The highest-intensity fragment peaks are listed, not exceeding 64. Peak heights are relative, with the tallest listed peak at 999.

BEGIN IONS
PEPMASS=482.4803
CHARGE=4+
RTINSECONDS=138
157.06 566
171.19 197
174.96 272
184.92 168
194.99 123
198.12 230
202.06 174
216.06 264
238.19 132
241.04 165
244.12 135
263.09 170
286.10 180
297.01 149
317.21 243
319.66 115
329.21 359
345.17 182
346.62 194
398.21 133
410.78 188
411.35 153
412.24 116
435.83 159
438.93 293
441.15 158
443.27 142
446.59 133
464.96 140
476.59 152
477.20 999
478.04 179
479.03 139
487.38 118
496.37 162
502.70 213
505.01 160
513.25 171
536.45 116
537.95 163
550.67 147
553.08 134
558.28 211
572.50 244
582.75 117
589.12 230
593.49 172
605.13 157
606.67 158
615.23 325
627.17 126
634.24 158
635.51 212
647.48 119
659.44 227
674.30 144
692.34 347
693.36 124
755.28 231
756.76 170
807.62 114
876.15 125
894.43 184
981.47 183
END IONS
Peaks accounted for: 174.96: y1 +R, 477.20: y4 +SQS, 692.34: y6 +SK, 894.43: y8 +SD, 981.47: y9 +S, 635.51: y12++ +SSN, 674.30: y6-H2O, 157.06: a2 or y1-H2O, 244.12: a3 or y2-H2O, 478.04: y4 M+1, 693.36: y6 M+1
Possible sequences: {"LASKEESSNSSDSKSQSR": 0.99}
PTMs: none
Chemical formula: C74H127N25O35
Calculated monoisotopic mass: 1925.8926 Da
Error: -0.3 ppm
Bond coverage: 6 of 17
Source protein: Ribosome quality control complex subunit NEMF (NEMF, O60524)
Residues: 796-813
Residues the ladder does not order: L1-E6, S7-N9, S11-D12, S13-K14, S15-S17

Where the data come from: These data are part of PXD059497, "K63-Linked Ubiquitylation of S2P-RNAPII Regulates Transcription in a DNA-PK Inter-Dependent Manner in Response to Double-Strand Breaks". Organism: Homo sapiens. Experimental condition: strain: U2OS; material: cell lysate immunoprecipitate; treatment: neocarzinostatin; time: 30 min; antibody: S2P-RNAPII; extract: immunoprecipitation, on-bead digestion. Enzyme: trypsin. Note that the data were acquired on Orbitrap Fusion Lumos with HCD fragmentation. Fragment m/z values are accurate only to about 0.5.